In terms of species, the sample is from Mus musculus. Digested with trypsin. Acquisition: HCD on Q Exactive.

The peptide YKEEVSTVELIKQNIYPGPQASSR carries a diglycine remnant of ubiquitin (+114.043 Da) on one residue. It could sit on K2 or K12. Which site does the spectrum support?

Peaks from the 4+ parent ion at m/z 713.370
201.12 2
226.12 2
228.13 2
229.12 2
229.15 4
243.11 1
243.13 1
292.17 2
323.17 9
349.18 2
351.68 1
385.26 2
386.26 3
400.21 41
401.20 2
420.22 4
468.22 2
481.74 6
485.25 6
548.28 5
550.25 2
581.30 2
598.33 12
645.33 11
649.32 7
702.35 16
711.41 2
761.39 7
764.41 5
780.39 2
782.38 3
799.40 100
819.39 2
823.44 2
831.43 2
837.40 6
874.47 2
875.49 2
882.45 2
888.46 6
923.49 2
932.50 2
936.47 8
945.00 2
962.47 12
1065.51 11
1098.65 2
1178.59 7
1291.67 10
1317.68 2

The answer is K12, corresponding to YKEEVSTVELIK(+114.04)QNIYPGPQASSR. A fit to b8 at 936.47, b9 at 1065.51 and b11 at 1291.67 is obtained with K12 and not with K2.

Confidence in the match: 0.99
Peaks accounted for: [(349.18, "y3"), (420.22, "y4"), (548.28, "y5"), (645.33, "y6"), (323.17, "y6(2+)"), (702.35, "y7"), (351.68, "y7(2+)"), (799.40, "y8"), (400.21, "y8(2+)"), (962.47, "y9"), (481.74, "y9(2+)"), (780.39, "y13(2+)"), (292.17, "b2"), (550.25, "b4"), (649.32, "b5"), (837.40, "b7"), (936.47, "b8"), (1065.51, "b9"), (1178.59, "b10"), (1291.67, "b11"), (831.43, "b13(2+)"), (888.46, "b14(2+)"), (945.00, "b15(2+)"), (782.38, "y8-NH3"), (819.39, "b7-H2O"), (201.12, "int TV"), (226.12, "int PQ"), (228.13, "int NI"), (229.12, "int EV"), (243.11, "int QN"), (243.13, "int EL"), (485.25, "int K(+114.04)QN"), (598.33, "int IK(+114.04)QN")]